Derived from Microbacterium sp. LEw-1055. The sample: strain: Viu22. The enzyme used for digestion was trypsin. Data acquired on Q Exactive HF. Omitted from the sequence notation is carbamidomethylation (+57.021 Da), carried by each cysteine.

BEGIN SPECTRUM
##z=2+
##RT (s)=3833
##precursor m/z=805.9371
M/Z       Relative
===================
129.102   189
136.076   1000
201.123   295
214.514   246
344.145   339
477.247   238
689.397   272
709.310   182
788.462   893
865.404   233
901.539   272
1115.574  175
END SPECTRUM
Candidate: VEDIDHIVLVGGSTR as its M+1 isotope, 90%
Modifications: none
Matched intensity: 57%
Stretches of unproven order: V1-D3, I4-H6, L9-V10, G11-R15
Fragment assignments:
m/z 788.462: y8
m/z 344.145: b3
m/z 201.123: a2
m/z 901.539: y9
m/z 689.397: y7
m/z 477.247: y5
m/z 709.310: b6